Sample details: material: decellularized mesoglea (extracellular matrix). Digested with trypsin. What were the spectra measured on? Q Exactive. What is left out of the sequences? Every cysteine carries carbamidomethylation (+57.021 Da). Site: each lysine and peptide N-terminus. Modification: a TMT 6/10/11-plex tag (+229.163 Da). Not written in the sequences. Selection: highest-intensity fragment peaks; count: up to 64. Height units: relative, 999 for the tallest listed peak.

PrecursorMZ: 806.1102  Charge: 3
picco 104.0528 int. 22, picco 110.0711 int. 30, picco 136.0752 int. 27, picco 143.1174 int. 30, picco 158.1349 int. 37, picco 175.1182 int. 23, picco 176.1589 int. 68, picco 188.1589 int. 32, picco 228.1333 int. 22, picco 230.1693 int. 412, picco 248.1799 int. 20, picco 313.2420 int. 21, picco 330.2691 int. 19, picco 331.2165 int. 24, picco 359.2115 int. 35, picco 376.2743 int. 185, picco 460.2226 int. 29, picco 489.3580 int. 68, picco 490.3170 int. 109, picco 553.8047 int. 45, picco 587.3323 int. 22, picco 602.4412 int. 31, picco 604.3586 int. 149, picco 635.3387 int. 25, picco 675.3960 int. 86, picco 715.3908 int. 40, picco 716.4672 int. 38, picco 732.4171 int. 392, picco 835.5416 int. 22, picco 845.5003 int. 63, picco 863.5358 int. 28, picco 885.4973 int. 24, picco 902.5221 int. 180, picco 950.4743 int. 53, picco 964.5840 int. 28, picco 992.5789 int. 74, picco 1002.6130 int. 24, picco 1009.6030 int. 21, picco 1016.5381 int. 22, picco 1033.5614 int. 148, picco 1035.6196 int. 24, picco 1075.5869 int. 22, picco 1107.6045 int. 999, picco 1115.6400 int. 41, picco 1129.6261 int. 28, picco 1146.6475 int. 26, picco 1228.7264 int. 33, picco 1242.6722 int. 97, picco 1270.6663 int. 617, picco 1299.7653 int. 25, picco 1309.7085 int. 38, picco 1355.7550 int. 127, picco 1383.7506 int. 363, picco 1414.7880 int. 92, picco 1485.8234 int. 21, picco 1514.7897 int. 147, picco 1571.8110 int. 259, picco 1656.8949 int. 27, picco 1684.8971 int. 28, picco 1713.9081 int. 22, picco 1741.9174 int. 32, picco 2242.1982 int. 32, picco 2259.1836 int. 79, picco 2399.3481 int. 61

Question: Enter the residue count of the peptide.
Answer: 15 amino acid residues.

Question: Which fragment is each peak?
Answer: {"376.2743": "y1 +K", "490.3170": "y2 +N", "604.3586": "y3 +N", "675.3960": "y4 +A", "732.4171": "y5 +G", "845.5003": "y6 +I", "902.5221": "y7 +G", "1033.5614": "y8 +M", "1146.6475": "y9 +I", "1309.7085": "y10 +Y", "359.2115": "b1 +E", "716.4672": "b2 +K", "863.5358": "b3 +F", "992.5789": "b4 +E", "1107.6045": "b5 +D", "1270.6663": "b6 +Y", "1383.7506": "b7 +I", "1514.7897": "b8 +M", "1571.8110": "b9 +G", "1684.8971": "b10 +I", "1741.9174": "b11 +G", "587.3323": "y3-NH3", "715.3908": "y5-NH3", "885.4973": "y7-NH3", "1016.5381": "y8-NH3", "1129.6261": "y9-NH3", "331.2165": "a1", "835.5416": "a3", "964.5840": "a4", "1242.6722": "a6", "1355.7550": "a7", "1656.8949": "a10", "228.1333": "internal-GIG", "104.0528": "imm. M", "136.0752": "imm. Y", "230.1693": "intact tag"}

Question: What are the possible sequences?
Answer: {"EKFEDYIMGIGANNK": "high, 99%"}

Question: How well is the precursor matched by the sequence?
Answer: From the calculated m/z, 806.1098, an error of +0.5 ppm follows.